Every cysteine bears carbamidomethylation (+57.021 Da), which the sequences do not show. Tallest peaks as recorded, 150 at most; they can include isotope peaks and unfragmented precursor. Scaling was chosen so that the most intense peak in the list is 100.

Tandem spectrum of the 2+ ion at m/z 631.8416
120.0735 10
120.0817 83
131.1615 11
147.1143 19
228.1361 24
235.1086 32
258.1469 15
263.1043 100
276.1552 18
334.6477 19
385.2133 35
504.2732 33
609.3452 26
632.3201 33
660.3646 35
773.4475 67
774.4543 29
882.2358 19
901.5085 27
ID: FDVQLK(+27.99)DLEK - 90%
Modified residues: formylation on K6
Elemental formula: C57H91N13O19
Monoisotopic mass: 1261.6554 Da
Bond coverage: 7 of 9
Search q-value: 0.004
Protein: Small ribosomal subunit protein uS8 (RPS15A, P62244)
Organism: Homo sapiens
Fragment annotation: 120.08 F immonium, 147.11 y1, 228.14 VQ internal, 235.11 a2, 258.15 y2-H2O, 263.10 b2, 276.16 y2, 385.21 LK(+27.99)D internal, 504.27 y4, 660.36 y5, 773.45 y6, 774.45 y6 13C, 901.51 y7

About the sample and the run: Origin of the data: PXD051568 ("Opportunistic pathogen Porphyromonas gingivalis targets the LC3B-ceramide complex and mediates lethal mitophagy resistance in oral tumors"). The study's record names Porphyromonas gingivalis and Homo sapiens. Coomassie- or silver-stained gel bands from lysates or immunoprecipitates were reduced, alkylated and digested in-gel with trypsin. Peptides were run on nanoLC C18 (50 cm, 60 min gradient) with an Orbitrap Fusion Lumos, DDA, HCD. Recorded for this sample: extract: in-gel tryptic digest. Protease for the digest: trypsin. Mass spectrometer: Orbitrap Fusion Lumos. Fragmentation method: HCD.